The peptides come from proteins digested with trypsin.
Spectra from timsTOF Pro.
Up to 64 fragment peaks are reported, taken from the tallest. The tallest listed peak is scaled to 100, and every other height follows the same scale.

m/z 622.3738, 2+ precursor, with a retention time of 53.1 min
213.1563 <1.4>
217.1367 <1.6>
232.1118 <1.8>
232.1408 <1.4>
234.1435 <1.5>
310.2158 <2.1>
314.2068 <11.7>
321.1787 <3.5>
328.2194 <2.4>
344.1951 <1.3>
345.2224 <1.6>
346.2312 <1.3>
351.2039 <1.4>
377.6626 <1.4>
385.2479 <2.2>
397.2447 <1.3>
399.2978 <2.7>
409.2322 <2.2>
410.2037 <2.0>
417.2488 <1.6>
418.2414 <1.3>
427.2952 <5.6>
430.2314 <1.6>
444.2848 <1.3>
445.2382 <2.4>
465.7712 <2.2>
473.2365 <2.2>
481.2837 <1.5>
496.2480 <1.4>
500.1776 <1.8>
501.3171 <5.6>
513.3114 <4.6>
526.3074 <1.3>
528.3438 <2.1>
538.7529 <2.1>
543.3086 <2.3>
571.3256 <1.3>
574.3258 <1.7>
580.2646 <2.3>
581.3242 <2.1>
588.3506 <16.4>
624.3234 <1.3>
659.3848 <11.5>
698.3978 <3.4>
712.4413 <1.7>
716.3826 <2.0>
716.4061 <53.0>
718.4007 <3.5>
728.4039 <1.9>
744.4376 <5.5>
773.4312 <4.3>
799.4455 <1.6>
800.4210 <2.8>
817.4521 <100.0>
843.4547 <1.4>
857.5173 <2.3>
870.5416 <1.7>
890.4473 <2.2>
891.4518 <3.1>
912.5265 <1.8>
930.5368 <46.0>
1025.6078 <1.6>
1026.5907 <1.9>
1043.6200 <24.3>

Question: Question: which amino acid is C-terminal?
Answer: Arginine (R).

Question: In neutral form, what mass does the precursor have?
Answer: With 1.00728 as the proton mass, (m/z − 1.00728) × 2 = 1242.733 Da.

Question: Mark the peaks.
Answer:
- 232.1408: y2 +GR
- 345.2224: y3 +L
- 444.2848: y4 +V
- 501.3171: y5 +G
- 588.3506: y6 +S
- 659.3848: y7 +A
- 716.4061: y8 +G
- 817.4521: y9 +T
- 409.2322: y9^2+
- 930.5368: y10 +I
- 465.7712: y10^2+
- 1043.6200: y11 +L
- 314.2068: b3 +TVL
- 427.2952: b4 +I
- 528.3438: b5 +T
- 571.3256: y6-NH3
- 698.3978: y8-H2O
- 799.4455: y9-H2O
- 800.4210: y9-NH3
- 912.5265: y10-H2O
- 1025.6078: y11-H2O
- 1026.5907: y11-NH3
- 513.3114: y11-H2O^2+
- 399.2978: a4
- 385.2479: int LITG

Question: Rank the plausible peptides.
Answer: TVLITGASGVLGR
Confidence: confident

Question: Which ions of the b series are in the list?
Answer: b3, b4 and b5.

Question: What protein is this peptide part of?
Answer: Methionine adenosyltransferase 2 subunit beta (EDS130_LOCUS32534, A0A815GDC1, Adineta ricciae), residues 8 to 20; the same sequence is also encoded elsewhere (other genes: 8).

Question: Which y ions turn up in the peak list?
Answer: y2, y3, y4, y5, y6, y7, y8, y9, y10 and y11.

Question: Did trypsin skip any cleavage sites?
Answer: It has none.